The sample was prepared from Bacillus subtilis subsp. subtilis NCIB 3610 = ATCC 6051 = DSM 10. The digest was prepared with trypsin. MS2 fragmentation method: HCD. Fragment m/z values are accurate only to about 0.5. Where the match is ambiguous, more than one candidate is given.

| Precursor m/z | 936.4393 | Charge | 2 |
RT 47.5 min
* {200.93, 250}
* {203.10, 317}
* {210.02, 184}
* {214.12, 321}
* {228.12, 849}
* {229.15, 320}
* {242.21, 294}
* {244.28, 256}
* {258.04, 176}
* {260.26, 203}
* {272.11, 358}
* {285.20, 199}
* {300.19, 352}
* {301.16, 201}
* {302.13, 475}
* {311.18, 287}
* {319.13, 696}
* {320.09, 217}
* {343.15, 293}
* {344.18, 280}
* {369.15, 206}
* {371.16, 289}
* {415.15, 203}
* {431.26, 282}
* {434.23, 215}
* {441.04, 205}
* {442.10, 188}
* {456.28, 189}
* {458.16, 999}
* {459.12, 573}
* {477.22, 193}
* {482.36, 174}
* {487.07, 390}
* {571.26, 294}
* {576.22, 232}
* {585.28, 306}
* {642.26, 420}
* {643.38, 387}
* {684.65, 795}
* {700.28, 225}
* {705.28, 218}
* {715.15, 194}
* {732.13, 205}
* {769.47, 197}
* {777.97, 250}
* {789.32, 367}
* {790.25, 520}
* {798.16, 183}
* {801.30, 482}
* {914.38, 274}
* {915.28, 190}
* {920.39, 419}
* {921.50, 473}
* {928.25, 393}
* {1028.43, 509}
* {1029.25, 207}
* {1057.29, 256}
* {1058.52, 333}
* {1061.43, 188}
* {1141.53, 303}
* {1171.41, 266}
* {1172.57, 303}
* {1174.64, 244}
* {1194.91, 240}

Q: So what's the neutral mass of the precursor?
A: 1870.864 Da, which is the difference m/z − 1.00728 multiplied by 2.

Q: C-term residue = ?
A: That is arginine (R).

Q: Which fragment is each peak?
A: 319.13 b3; 343.15 y3-H2O; 458.16 y4; 487.07 b4-H2O; 571.26 y5; 642.26 y6; 789.32 y7; 798.16 b7-NH3; 920.39 y8; 1171.41 y10

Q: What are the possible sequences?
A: GC(cam)TWPVNHMFALPADR, very strong